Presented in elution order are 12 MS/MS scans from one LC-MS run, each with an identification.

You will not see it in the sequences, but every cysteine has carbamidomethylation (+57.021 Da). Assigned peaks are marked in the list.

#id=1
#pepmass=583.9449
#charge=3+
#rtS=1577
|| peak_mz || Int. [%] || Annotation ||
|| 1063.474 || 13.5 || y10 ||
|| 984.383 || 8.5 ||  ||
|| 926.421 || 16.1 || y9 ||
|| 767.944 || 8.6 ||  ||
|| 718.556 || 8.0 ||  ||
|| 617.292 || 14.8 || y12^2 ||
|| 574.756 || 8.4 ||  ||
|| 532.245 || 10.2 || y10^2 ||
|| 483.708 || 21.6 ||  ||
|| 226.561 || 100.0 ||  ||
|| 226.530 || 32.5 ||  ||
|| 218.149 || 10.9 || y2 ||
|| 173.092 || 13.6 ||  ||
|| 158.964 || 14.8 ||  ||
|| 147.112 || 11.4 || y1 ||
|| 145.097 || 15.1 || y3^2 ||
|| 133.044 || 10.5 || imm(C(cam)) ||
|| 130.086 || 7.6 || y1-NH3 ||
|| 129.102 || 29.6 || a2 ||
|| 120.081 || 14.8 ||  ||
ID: VGCSIAVHYNADSSAAK [90%]
Precursor mass error: -1.3 ppm | Bonds covered: 6 of 16 | Precursor neutral mass: 1748.813 Da

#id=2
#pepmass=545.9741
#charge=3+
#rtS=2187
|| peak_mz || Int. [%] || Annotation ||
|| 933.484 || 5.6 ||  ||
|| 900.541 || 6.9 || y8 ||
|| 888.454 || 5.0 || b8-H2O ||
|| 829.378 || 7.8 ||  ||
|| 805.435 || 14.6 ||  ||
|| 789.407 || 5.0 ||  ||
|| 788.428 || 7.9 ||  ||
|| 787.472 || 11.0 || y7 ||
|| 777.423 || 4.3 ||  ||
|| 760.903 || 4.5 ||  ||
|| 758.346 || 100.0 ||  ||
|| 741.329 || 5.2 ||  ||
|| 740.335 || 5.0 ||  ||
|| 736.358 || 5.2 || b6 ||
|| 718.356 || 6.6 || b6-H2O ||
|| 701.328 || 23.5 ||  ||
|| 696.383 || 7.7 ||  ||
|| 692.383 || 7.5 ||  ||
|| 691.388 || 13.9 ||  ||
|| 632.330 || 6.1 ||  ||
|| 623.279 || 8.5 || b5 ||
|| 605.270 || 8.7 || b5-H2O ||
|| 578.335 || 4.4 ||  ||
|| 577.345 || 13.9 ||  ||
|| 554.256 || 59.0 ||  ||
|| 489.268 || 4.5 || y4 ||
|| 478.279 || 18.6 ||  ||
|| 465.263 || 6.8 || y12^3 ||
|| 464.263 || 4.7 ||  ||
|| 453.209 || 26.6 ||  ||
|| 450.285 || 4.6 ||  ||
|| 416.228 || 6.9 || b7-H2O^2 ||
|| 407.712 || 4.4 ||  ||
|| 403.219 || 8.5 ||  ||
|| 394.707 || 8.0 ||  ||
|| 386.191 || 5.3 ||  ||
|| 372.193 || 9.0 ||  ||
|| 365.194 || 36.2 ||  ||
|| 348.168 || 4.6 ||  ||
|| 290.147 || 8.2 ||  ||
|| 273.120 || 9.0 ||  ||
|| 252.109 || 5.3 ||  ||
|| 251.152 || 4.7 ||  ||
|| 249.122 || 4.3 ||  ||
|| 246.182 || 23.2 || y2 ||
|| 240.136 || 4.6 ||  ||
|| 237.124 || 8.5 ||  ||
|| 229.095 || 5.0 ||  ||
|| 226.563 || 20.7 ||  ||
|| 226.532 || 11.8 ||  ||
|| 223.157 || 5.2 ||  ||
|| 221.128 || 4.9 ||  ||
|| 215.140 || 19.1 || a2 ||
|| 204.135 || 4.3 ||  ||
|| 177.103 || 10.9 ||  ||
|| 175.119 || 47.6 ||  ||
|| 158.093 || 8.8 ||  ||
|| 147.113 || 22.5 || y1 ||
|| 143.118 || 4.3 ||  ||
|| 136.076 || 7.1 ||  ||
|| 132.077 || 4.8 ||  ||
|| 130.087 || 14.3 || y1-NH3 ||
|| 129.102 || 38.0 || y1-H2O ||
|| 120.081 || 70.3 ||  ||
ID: EIHNEILGLKQDVK [90%]
Precursor mass error: +0.8 ppm | Bonds covered: 7 of 13 | Precursor neutral mass: 1634.900 Da
Another precursor seems to contribute: LNHIVNNAGFTYDR [z=3] - y1 175.119, y2 290.147, b3 365.194, y3 453.209, b4 478.279, y4 554.256, b5 577.345, b6 691.388, y5 701.328, y6 758.346, b7 805.435

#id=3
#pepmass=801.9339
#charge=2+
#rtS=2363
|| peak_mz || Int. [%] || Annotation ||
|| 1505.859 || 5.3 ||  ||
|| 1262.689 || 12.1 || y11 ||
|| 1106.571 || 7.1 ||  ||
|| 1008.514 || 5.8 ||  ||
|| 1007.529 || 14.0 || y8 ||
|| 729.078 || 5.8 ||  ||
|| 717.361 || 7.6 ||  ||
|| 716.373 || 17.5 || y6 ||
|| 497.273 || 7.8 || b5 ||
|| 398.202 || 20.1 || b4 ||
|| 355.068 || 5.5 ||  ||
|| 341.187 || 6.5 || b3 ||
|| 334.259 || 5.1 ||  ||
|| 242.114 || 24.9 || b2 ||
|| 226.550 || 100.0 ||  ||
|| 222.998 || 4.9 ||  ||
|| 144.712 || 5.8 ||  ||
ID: [+42.0106]-AQVGVVYKPQQTSR [90%]
Precursor mass error: +0.4 ppm | Bonds covered: 6 of 13 | Precursor neutral mass: 1601.853 Da

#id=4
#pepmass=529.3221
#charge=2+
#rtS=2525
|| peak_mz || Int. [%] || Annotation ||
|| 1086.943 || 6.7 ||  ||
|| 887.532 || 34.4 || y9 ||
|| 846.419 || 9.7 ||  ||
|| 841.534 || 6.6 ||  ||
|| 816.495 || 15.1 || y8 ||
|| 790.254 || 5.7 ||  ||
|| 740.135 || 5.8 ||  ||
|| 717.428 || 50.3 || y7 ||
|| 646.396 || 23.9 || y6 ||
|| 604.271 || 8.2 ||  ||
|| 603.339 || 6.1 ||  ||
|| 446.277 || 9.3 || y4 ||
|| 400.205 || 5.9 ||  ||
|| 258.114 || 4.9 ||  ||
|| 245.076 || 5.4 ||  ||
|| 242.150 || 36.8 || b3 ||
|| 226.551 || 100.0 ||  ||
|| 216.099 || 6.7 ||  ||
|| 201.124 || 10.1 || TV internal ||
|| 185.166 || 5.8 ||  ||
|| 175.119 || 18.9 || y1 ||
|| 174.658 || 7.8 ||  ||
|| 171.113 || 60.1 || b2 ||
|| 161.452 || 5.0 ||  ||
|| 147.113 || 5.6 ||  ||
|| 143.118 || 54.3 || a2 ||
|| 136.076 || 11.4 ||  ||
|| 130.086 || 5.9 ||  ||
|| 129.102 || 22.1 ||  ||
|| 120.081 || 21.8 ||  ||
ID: AVAVATVSALR [99%]
Precursor mass error: +0.5 ppm | Bonds covered: 6 of 10 | Precursor neutral mass: 1056.630 Da

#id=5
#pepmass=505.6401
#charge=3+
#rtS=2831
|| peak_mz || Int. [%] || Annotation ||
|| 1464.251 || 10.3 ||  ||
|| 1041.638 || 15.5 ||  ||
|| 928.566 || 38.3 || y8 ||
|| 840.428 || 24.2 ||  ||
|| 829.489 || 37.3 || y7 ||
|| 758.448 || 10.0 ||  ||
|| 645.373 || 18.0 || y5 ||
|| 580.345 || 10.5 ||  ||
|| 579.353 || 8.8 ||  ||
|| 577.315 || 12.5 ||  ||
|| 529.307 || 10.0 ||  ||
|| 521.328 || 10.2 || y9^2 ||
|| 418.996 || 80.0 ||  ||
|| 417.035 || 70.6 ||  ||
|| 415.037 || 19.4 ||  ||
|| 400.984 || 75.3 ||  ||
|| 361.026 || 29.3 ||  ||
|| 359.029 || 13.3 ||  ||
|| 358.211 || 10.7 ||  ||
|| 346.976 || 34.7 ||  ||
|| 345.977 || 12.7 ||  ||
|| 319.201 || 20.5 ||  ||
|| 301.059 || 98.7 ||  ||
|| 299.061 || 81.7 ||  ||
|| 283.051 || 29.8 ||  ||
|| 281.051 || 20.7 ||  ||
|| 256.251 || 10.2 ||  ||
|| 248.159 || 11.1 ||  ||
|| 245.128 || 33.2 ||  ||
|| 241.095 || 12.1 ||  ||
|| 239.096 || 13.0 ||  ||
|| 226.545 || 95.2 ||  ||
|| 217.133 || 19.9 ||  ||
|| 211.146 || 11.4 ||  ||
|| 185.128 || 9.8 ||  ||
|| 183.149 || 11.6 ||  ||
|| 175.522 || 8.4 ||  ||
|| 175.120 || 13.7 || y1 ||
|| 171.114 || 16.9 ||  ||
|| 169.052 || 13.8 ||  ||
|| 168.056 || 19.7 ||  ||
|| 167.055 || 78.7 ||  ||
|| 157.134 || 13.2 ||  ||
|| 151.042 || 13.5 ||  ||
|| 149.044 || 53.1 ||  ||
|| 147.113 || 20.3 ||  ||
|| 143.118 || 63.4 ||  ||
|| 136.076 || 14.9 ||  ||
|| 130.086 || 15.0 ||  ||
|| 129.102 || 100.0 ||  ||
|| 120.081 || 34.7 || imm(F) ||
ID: KTPFIVALNKIDR [90%]
Precursor mass error: +0.3 ppm | Bonds covered: 5 of 12 | Precursor neutral mass: 1513.898 Da

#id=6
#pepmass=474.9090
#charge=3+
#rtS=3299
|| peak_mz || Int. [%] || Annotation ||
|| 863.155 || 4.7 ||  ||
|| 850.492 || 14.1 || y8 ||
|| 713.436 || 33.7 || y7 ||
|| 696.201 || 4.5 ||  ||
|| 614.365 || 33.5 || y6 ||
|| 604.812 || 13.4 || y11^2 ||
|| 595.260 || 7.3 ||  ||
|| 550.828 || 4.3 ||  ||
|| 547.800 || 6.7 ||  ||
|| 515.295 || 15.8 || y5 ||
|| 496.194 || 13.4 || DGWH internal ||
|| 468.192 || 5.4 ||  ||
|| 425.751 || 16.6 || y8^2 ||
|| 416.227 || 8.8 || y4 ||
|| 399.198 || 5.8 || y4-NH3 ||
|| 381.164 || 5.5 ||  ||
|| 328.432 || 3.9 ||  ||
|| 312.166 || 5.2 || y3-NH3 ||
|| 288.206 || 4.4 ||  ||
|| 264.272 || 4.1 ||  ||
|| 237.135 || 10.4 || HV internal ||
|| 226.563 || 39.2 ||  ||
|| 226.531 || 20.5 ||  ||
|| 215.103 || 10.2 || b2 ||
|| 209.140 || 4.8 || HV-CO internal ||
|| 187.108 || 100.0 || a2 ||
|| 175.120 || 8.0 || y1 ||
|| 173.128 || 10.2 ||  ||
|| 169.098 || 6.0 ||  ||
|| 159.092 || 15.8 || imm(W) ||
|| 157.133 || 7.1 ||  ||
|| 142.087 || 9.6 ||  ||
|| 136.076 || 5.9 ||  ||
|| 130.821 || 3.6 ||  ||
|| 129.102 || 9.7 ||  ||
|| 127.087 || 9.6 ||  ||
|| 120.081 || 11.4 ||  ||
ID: DVDGWHVVVSGPR [99%]
Precursor mass error: +0.0 ppm | Bonds covered: 7 of 12 | Precursor neutral mass: 1421.705 Da

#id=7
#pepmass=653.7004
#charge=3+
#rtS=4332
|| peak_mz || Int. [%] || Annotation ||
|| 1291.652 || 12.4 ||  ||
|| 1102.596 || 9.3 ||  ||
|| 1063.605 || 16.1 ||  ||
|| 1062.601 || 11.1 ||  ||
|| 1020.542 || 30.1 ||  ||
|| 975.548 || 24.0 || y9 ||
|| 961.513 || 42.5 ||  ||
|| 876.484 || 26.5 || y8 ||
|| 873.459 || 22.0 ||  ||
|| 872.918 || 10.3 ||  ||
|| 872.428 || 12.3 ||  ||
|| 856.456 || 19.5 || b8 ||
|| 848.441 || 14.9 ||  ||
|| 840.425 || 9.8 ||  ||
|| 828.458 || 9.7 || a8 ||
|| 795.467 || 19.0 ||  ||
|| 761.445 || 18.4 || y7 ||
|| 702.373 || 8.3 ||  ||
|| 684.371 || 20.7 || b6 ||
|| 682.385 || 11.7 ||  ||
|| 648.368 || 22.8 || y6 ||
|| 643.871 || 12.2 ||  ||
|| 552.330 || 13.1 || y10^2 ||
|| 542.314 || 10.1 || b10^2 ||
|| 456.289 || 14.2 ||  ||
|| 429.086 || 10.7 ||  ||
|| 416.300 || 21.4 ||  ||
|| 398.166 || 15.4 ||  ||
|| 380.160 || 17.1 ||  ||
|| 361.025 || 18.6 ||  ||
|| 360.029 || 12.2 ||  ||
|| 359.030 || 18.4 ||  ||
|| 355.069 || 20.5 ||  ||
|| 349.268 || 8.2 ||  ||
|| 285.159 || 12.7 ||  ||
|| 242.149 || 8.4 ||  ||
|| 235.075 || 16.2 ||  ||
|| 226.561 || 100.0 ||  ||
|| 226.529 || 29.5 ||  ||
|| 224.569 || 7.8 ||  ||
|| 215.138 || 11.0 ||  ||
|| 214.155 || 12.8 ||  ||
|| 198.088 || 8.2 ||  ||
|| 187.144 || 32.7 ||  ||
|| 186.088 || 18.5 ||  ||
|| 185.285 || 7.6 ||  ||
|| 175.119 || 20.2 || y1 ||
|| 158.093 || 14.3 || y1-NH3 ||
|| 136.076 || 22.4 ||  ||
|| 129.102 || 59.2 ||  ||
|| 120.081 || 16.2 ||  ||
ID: ARDILDTAKVDLTSLATR [90%]
Precursor mass error: -0.1 ppm | Bonds covered: 7 of 17 | Precursor neutral mass: 1958.079 Da

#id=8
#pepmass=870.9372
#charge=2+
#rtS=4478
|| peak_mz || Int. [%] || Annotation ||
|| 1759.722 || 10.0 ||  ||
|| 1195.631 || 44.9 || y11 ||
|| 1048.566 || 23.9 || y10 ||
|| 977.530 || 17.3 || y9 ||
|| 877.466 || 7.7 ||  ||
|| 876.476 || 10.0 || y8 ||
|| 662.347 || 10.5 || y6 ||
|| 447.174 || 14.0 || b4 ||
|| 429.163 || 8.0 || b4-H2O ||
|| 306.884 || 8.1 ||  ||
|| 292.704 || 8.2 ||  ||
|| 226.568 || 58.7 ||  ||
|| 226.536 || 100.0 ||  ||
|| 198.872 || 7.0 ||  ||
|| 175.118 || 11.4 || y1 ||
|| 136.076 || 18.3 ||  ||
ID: TDTEVFATTISTIGER [90%]
Precursor mass error: +1.2 ppm | Bonds covered: 7 of 15 | Precursor neutral mass: 1739.860 Da

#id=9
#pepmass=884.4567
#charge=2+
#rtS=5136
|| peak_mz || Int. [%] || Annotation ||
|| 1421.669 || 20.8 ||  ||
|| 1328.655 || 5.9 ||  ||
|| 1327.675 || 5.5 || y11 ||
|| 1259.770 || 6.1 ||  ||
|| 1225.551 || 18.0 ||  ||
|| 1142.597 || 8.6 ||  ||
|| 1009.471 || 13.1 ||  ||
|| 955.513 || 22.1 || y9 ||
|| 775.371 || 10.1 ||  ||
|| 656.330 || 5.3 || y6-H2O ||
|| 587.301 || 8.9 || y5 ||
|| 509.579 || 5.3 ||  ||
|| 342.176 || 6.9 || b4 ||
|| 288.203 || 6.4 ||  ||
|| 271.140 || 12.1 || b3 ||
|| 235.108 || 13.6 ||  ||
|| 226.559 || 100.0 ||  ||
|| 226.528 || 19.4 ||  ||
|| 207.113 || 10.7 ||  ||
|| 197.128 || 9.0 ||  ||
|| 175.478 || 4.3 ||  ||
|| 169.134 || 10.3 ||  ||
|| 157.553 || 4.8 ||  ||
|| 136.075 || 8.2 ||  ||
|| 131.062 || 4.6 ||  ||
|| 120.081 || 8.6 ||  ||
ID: AAQAVWWPALSPDEVK [90%]
Precursor mass error: -0.2 ppm | Bonds covered: 5 of 15 | Precursor neutral mass: 1766.899 Da

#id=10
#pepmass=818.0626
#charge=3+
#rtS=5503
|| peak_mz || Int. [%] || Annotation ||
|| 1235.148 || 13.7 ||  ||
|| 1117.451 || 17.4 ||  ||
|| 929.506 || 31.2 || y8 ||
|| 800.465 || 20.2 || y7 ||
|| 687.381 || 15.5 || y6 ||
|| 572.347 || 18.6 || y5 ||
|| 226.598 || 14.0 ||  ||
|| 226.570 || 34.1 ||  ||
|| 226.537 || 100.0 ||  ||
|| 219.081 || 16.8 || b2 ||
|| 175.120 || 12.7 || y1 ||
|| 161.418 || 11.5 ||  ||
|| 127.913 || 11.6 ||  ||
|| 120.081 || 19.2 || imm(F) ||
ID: AM[+15.9949]MPFSIVGSEEEVEIDGQLVR [85%] / AMM[+15.9949]PFSIVGSEEEVEIDGQLVR [5%]
Precursor mass error: -0.1 ppm | Bonds covered: 6 of 21 | Precursor neutral mass: 2451.166 Da

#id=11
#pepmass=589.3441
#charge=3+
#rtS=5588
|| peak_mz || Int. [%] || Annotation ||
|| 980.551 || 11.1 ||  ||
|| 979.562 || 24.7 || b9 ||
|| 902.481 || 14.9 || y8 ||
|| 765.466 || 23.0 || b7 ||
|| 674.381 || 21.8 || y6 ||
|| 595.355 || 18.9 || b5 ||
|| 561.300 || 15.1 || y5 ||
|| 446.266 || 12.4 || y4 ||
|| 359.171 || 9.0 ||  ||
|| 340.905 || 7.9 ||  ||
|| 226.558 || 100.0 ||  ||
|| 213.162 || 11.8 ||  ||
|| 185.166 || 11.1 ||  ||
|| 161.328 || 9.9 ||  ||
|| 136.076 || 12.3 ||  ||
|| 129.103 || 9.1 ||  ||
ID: RDPIILGVDILDGTLR [90%]
Precursor mass error: +0.4 ppm | Bonds covered: 7 of 15 | Precursor neutral mass: 1765.010 Da

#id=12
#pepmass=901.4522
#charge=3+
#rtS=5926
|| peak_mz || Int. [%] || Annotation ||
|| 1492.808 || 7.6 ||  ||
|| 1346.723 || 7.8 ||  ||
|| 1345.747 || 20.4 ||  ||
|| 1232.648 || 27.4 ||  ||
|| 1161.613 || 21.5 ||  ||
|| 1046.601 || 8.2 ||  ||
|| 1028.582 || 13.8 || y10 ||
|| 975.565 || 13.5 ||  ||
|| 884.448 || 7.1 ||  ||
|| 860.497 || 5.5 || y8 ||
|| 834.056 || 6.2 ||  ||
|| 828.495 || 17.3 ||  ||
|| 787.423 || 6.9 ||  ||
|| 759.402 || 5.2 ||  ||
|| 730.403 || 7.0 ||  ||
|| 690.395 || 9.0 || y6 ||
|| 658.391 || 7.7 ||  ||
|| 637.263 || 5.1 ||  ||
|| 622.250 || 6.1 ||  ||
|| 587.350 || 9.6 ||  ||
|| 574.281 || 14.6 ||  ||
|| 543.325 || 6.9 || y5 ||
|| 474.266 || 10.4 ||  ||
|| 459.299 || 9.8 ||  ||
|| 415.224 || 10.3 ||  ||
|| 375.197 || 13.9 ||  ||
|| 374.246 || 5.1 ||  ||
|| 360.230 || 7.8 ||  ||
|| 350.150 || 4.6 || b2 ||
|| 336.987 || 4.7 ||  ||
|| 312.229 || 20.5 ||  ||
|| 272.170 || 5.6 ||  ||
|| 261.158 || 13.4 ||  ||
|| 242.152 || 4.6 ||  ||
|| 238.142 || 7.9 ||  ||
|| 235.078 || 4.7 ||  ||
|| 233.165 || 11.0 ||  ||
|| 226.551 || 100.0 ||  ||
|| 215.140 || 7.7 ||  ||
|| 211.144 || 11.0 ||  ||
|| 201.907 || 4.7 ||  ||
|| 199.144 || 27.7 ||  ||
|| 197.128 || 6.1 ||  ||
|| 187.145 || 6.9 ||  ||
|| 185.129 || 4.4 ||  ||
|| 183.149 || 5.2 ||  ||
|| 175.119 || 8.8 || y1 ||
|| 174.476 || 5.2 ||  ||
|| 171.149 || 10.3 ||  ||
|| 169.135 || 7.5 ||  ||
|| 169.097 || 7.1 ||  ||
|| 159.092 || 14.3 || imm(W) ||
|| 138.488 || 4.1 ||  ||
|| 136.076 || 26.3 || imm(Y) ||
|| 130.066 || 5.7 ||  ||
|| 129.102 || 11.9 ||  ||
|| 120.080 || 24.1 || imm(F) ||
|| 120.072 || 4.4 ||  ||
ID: YWGYTAQWNLLDYPAAVFPTGLR [90%]
Precursor mass error: +0.7 ppm | Bonds covered: 6 of 22 | Precursor neutral mass: 2701.335 Da

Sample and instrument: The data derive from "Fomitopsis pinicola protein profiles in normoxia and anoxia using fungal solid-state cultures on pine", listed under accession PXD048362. Biological source: Fomitopsis pinicola. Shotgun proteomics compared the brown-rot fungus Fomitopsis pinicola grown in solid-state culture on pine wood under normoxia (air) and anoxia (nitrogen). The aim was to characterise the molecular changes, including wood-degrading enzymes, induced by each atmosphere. The proteins had been digested by trypsin. For these measurements the instrument was Orbitrap Exploris 480.